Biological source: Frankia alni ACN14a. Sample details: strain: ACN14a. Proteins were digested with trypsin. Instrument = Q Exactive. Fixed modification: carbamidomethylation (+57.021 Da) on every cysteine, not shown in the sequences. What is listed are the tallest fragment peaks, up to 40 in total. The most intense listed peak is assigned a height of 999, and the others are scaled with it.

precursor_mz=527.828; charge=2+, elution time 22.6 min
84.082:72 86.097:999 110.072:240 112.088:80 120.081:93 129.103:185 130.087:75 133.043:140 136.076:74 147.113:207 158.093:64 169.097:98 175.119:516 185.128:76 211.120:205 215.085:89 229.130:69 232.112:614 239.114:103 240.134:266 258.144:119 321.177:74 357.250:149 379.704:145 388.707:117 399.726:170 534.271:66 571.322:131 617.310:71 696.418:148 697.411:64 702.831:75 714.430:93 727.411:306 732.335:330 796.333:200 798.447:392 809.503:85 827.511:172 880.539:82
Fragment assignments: y1+ +R at 175.12 | y7+ at 714.43 | y8+ +L at 827.51 | b7+ at 696.42 | b8+ +I at 809.50 | b9+ +A at 880.54 | y1-NH3+ at 158.09 | y2-NH3+ at 229.13 | b2-NH3+ at 211.12 | L/I immonium at 86.10 | R-NH3 immonium at 112.09
Peptide call: ARLNAAVIAR
Reliability: firm
Alternative assignments: none
Modified residues: none
Molecular formula: C45H83N17O12
Theoretical neutral mass: 1053.6407 Da
Share of listed intensity explained: 35%
Bonds covered: 5 of 9
Protein: TfxG-like immunity protein against TfxA-like peptides (FRAAL3947, Q0RIS6)
Location: 194-203
Taxon: Frankia alni
Measured neutral mass: 1053.641 Da
Order taken from the database: A1-R2, N4-V7
Another precursor seems to contribute: GSIAGVHLSSK/2 at m/z 528.30, with y1+ at 147.11 | b3+ at 258.14 | y3+ at 321.18 | y5+ at 571.32 | y7+ at 727.41 | y8+ at 798.45